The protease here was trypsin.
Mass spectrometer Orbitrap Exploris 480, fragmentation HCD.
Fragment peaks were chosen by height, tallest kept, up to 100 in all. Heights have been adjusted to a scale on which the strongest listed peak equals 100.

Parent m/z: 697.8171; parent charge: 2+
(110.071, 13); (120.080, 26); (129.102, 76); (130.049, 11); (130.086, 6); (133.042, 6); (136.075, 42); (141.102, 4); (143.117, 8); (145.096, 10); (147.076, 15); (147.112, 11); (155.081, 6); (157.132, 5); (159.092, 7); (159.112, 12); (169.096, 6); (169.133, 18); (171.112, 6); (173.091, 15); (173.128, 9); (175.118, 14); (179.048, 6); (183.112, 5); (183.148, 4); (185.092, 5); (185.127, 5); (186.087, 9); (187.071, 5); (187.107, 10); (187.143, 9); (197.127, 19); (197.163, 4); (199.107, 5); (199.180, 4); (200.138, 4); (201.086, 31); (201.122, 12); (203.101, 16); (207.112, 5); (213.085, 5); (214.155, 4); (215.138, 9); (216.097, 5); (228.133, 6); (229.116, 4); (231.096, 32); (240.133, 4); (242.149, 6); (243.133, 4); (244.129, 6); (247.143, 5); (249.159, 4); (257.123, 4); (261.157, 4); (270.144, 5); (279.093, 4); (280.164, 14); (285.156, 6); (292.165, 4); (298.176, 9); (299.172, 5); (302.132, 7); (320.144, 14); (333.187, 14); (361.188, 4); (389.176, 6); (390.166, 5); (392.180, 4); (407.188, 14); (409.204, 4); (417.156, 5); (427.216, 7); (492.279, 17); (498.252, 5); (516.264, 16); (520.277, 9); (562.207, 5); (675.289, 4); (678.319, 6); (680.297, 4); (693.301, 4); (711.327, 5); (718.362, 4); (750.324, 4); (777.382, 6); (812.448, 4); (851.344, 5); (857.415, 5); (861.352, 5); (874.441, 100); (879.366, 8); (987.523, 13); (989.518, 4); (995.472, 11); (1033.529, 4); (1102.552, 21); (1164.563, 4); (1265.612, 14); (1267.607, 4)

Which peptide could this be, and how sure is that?
1) TAEDYLGEPVTEA, confident, 99%

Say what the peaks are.
y3 = 320.144 | y5 = 516.264 | b2 = 173.091 | b3 = 302.132 | b4 = 417.156 | b6 = 693.301 | b7 = 750.324 | b8 = 879.366 | y2-H2O = 201.086 | y5-H2O = 498.252 | b2-H2O = 155.081 | b5-H2O = 562.207 | b6-H2O = 675.289 | b8-H2O = 861.352 | a2 = 145.096 | imm. Y = 136.075